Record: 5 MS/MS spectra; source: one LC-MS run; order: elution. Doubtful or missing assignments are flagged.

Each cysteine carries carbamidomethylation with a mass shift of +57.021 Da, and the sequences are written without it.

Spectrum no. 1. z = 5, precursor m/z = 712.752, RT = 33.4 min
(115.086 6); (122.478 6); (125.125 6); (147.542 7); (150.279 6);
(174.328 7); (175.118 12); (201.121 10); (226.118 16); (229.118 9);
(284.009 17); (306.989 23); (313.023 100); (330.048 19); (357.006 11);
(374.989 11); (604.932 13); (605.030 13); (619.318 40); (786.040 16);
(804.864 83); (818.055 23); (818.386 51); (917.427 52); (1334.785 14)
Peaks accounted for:
175.12,y1
804.86,y16^2
917.43,y18^2
818.06,y24^3
229.12,b2
201.12,a2
619.32,internal PPPQAQ
818.39,y24^3 isotope
Proposed sequence: DLAAAAAQGPQLPPPQAQPQPSGTGGGVSGQDRYDR via the M+1 peak
ID confidence: low

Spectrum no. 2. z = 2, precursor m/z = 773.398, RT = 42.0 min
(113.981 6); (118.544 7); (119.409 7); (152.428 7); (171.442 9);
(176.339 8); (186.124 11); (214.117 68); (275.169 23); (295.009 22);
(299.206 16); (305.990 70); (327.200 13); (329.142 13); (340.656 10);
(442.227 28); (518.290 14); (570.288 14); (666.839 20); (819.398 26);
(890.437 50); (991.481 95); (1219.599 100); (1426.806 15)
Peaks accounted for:
275.17,y3
518.29,y5
819.40,y7
890.44,y8
991.48,y9
666.84,y12^2
214.12,b3
327.20,b4
442.23,b5
570.29,b11-NH3^2
186.12,a3
299.21,a4
Proposed sequence: GGVIDITAWDKDAGK
ID confidence: high

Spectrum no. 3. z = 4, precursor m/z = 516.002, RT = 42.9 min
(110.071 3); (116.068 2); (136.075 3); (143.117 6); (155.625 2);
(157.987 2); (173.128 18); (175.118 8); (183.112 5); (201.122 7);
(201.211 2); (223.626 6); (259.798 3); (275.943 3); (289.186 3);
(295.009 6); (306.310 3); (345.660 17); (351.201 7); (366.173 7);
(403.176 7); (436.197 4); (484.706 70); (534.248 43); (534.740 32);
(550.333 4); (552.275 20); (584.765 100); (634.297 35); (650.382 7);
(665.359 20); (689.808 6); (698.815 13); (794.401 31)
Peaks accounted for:
175.12,y1
223.63,y3^2
345.66,y5^2
403.18,y6^2
484.71,y7^2
584.77,y9^2
634.30,y10^2
698.82,y11^2
366.17,b3
552.28,b5
665.36,b6
794.40,b7
689.81,y11-H2O^2
201.12,a2
110.07,immonium H
136.08,immonium Y
Proposed sequence: DIHSVLEVTVYDEDRDR
ID confidence: high

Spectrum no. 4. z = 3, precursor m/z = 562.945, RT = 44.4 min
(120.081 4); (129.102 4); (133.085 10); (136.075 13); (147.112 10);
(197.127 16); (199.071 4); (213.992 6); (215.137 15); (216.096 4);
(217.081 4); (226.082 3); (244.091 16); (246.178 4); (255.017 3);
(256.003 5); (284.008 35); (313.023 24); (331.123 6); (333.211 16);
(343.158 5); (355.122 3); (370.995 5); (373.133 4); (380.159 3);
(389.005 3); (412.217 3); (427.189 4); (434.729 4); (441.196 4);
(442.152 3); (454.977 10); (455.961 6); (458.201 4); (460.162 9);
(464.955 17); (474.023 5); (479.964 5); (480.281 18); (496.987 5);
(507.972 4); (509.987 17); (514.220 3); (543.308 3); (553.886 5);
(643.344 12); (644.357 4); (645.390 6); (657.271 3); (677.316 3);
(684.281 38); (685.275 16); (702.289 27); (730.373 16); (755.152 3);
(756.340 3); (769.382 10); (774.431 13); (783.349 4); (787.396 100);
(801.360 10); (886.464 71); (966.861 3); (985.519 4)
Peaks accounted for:
147.11,y1
246.18,y2
333.21,y3
480.28,y4
643.34,y5
730.37,y6
787.40,y7
886.46,y8
985.52,y9
702.29,b6
801.36,b7
129.10,y1-H2O
769.38,y7-H2O
434.73,y8-H2O^2
441.20,b4-H2O
684.28,b6-H2O
685.28,b6-NH3
783.35,b7-H2O
215.14,a2
199.07,internal SE-H2O
216.10,internal EN-CO
217.08,internal SE
226.08,internal EN-H2O
244.09,internal EN
331.12,internal SEN
343.16,internal NEV
355.12,internal ENE-H2O
373.13,internal ENE
460.16,internal SENE
120.08,immonium F
136.08,immonium Y
Proposed sequence: ELSENEVVGSYFSVK
ID confidence: high

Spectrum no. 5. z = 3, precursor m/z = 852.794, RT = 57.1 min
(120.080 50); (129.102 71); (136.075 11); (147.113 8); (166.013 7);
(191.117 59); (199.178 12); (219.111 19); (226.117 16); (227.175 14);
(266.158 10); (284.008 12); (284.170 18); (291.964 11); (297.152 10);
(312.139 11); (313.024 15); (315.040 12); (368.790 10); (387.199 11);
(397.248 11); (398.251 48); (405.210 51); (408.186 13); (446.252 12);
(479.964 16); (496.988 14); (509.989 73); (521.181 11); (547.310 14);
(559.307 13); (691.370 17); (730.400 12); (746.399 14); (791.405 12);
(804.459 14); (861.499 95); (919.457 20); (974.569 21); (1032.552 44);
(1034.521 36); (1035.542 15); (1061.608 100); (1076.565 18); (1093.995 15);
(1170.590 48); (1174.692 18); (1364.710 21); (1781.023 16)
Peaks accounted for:
147.11,y1
284.17,y2
397.25,y3
804.46,y6
861.50,y7
974.57,y8
1061.61,y9
1174.69,y10
405.21,b3
791.41,b14^2
129.10,y1-H2O
266.16,y2-H2O
387.20,b3-H2O
297.15,internal PQA
120.08,immonium F
136.08,immonium Y
Proposed sequence: FKEPQAVFYAAEISIGLFFLHK via the M+1 peak
ID confidence: fairly high

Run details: The sample comes from Homo sapiens. The proteins had been digested by trypsin. Fragmentation was done with HCD.